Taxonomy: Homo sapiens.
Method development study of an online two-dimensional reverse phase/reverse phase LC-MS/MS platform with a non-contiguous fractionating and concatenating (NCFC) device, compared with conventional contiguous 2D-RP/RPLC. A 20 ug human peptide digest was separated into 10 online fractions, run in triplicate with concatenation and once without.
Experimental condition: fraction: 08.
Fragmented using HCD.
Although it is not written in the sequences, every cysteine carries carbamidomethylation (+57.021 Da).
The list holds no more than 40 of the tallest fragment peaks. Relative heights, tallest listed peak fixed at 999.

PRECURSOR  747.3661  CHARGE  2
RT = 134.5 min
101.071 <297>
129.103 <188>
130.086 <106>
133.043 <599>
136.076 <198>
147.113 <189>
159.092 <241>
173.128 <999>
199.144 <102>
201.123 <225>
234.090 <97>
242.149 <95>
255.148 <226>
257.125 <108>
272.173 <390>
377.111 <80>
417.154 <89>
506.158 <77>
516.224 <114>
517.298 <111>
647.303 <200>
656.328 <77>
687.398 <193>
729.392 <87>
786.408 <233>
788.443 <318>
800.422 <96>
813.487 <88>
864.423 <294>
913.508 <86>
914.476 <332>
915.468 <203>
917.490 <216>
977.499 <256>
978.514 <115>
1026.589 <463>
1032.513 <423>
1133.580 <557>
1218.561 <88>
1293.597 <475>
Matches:
- SICTDETGIEQLK (0.99)
Error: +6.5 ppm; Explained intensity: 57%; Taxon: Homo sapiens; Order not shown by the fragments: S1-I2, G8-I9, E10-L12
Fragment matches: 101.071 = imm(Q) | 129.103 = y1-H2O+ | 130.086 = y1-NH3+ | 133.043 = imm(C(cam)) | 147.113 = y1+ | 173.128 = a2+ | 201.123 = b2+ | 242.149 = internal QL | 377.111 = internal CTD | 506.158 = internal CTDE | 517.298 = y4+ | 647.303 = y11++ | 687.398 = y6+ | 788.443 = y7+ | 917.490 = y8+ | 1032.513 = y9+ | 1133.580 = y10+ | 1293.597 = y11+